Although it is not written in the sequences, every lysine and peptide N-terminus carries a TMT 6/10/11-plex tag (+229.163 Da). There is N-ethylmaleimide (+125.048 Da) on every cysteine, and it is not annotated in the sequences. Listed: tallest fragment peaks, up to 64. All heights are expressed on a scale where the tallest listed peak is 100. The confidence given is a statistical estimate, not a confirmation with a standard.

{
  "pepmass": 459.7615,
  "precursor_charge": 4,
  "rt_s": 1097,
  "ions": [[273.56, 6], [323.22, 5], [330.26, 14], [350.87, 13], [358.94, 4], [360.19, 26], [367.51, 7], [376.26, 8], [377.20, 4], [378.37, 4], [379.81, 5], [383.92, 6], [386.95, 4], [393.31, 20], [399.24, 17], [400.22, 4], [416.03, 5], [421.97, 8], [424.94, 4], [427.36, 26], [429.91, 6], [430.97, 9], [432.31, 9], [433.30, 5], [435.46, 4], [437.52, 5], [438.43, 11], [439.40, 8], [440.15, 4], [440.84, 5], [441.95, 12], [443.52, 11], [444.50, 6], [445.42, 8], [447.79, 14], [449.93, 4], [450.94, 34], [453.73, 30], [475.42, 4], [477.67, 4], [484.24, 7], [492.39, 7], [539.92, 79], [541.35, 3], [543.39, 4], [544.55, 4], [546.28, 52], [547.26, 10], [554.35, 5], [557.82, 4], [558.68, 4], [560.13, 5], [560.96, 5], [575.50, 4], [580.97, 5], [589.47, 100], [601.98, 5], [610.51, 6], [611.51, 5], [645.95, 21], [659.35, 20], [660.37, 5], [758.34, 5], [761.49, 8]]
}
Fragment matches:
y5++ 330.26
y3 399.24
y3 M+1 400.22
b6++ 427.36
b8++ 539.92
y4 546.28
y4 M+1 547.26
b9++ 589.47
b10++ 645.95
y5 659.35
y5 M+1 660.37
y6 758.34
Ranked matches:
1. RASHTAPQVLFSHR (0.99)
Elemental formula: C78[13C]4H131N26[15N]O21
Monoisotopic mass: 1835.0117 Da
Share of listed intensity explained: 47%
Cleavages seen: 5 of 13
Protein match: Actin-related protein 2/3 complex subunit 2 (Arpc2, Q9CVB6)
Location: 190-203
Species: Mus musculus
Observed mass: 1835.017 Da
Order not shown by the fragments: R1-A6, P7-Q8, S12-R14

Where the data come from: organism=Mus musculus. Protein digestion was performed with trypsin. How were the spectra acquired? On LTQ Orbitrap Velos, using CID. Fragments were measured at unit resolution, so match them within 0.5 m/z.